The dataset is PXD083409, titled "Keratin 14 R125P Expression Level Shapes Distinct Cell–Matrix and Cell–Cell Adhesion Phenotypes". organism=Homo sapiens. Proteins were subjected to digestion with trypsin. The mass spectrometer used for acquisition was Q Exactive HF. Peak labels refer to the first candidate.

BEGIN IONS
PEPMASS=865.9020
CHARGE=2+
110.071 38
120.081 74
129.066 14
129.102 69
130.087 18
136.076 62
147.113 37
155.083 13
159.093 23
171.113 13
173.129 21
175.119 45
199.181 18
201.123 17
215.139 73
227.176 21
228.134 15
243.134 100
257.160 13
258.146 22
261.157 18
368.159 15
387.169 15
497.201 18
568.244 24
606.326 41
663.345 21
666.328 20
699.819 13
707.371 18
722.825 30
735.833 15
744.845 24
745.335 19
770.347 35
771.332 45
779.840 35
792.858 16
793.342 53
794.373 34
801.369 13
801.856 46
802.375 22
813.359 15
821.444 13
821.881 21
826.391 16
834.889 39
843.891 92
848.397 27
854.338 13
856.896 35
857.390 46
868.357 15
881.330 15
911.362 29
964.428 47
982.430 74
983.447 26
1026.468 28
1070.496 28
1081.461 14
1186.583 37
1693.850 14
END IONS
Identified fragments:
147.113: y1
261.157: y2
606.326: y5
707.371: y6
1070.496: y9
744.845: y13²⁺
243.134: b2
911.362: b8
129.102: y1-H2O
130.087: y1-NH3
735.833: y13-H2O²⁺
215.139: a2
856.896: prec-H2O²⁺
857.390: prec-NH3²⁺
120.081: immonium F
Best hit: LEMSSLPDLTPTFNK with a calcium ion in place of two protons (+37.947 Da) (unlocalised)
Confidence in the match: 90%
Close rivals: none
Protein match: Laminin subunit beta-3 (LAMB3, Q13751) | Measured neutral mass: 1729.789 Da